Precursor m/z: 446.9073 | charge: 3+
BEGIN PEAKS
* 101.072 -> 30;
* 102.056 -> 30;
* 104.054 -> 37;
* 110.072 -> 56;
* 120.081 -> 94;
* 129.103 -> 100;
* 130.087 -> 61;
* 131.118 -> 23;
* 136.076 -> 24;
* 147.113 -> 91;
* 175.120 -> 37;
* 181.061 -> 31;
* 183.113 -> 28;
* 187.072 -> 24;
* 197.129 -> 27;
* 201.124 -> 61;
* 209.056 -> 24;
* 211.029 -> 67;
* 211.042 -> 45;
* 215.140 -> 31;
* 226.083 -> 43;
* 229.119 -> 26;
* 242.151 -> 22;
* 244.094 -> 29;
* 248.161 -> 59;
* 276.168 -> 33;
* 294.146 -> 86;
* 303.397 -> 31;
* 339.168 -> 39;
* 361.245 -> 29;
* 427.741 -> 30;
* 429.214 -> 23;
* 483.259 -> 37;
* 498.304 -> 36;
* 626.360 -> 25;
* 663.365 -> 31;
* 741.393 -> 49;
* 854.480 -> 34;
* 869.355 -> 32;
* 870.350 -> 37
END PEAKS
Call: ENLQLDQHLTK
Reliability: near certain, 99%
Elemental formula: C57H95N17O20; Calculated mass: 1337.6939 Da; Error: +4.6 ppm; Explained intensity: 47%; Backbone bonds with an ion: 8 of 10; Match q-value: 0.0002
Peak labels:
- imm(Q), 101.072
- a1, 102.056
- imm(H), 110.072
- y1-H2O, 129.103
- y1-NH3, 130.087
- y1, 147.113
- b2-H2O, 226.083
- b2, 244.094
- y2, 248.161
- b3-H2O, 339.168
- y3, 361.245
- y7(2+), 427.741
- y8-NH3(2+), 483.259
- y4, 498.304
- y5, 626.360
- y6, 741.393
- y7, 854.480

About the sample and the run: Organism of origin: Drosophila melanogaster. The enzyme used for digestion was trypsin. The method of fragmentation was HCD.